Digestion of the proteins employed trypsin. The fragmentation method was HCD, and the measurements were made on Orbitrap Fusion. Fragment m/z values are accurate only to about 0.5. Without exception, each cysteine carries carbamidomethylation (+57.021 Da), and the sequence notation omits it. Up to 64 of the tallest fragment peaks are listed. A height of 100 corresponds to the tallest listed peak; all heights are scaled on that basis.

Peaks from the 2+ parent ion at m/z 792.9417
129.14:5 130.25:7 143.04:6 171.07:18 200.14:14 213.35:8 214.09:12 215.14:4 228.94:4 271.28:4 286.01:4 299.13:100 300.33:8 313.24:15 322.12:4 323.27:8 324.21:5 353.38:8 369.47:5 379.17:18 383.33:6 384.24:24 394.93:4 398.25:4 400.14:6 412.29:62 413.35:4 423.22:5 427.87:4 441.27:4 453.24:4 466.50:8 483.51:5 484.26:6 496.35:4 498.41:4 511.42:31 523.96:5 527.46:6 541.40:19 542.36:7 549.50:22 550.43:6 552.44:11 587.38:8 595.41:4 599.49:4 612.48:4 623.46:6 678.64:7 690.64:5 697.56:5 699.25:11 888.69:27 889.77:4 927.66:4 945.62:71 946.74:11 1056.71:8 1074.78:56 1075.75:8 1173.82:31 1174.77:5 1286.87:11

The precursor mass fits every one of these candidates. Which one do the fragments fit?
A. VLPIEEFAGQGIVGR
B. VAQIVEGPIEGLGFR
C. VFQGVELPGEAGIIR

B

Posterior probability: 0.99
Fragment annotation: 171.07 is b_2, 271.28 is a_3, 299.13 is b_3, 322.12 is y_2, 379.17 is y_3, 384.24 is a_4, 412.29 is b_4, 413.35 is b_4 isotope, 483.51 is a_5, 511.42 is b_5, 549.50 is y_5, 550.43 is y_5 isotope, 587.38 is y_11^2, 612.48 is a_6, 623.46 is b_6-17, 678.64 is y_6, 697.56 is b_7, 699.25 is y_13-18^2, 888.69 is y_8, 889.77 is y_8 isotope, 927.66 is y_9-18, 945.62 is y_9, 946.74 is y_9 isotope, 1056.71 is y_10-18, 1074.78 is y_10, 1173.82 is y_11, 1174.77 is y_11 isotope, 1286.87 is y_12